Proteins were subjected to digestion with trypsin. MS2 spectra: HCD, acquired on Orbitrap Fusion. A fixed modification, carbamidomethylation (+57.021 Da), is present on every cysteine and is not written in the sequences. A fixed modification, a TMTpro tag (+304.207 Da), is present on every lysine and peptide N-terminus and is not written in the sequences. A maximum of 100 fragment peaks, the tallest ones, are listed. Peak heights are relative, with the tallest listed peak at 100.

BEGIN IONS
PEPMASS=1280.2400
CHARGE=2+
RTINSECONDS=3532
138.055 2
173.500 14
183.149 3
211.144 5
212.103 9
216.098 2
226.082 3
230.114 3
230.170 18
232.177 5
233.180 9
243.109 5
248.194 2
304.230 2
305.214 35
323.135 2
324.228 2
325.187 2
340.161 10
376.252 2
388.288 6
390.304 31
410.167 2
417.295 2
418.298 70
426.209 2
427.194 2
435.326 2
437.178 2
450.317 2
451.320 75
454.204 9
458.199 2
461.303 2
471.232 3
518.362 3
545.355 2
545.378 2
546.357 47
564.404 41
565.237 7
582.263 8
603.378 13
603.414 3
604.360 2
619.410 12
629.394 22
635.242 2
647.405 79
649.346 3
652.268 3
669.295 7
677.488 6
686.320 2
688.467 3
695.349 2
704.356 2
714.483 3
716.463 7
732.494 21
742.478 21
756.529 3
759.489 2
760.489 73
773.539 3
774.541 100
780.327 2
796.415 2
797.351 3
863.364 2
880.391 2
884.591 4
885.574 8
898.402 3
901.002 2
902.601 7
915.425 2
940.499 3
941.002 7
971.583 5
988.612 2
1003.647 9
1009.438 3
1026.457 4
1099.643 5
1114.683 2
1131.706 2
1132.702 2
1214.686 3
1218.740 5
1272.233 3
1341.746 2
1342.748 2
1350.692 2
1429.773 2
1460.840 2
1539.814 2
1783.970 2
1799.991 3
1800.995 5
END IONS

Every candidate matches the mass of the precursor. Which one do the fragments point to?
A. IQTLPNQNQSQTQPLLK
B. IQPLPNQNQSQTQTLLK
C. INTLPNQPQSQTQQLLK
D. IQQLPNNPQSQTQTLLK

A, sequence IQTLPNQNQSQTQPLLK. Matched b and y ions: 17 for A, 5 for B, 4 for C and 5 for D.

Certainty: 99%
Peaks accounted for:
| m/z | ion |
|---|---|
| 451.320 | y1 |
| 564.404 | y2 |
| 677.488 | y3 |
| 774.541 | y4 |
| 902.601 | y5 |
| 1003.647 | y6 |
| 1131.706 | y7 |
| 1218.740 | y8 |
| 1460.840 | y10 |
| 1799.991 | y13 |
| 418.298 | b1 |
| 546.357 | b2 |
| 647.405 | b3 |
| 760.489 | b4 |
| 971.583 | b6 |
| 1099.643 | b7 |
| 1341.746 | b9 |
| 756.529 | y4-18 |
| 885.574 | y5-17 |
| 1114.683 | y7-17 |
| 629.394 | b3-18 |
| 742.478 | b4-18 |
| 1539.814 | b11-17 |
| 390.304 | a1 |
| 518.362 | a2 |
| 619.410 | a3 |
| 732.494 | a4 |
| 183.149 | internal LP-28 |
| 211.144 | internal LP |
| 212.103 | internal PN |
| 216.098 | internal QS |
| 230.114 | internal QT |
| 243.109 | internal NQ |
| 324.228 | internal PLL |
| 325.187 | internal LPN |
| 340.161 | internal PNQ |
| 454.204 | internal PNQN |
| 458.199 | internal QNQS |
| 582.263 | internal PNQNQ |
| 669.295 | internal PNQNQS |
| 305.214 | cleaved tag |
| 1132.702 | y7 isotope |
| 1342.748 | b9 isotope |
| 1800.995 | y13 isotope |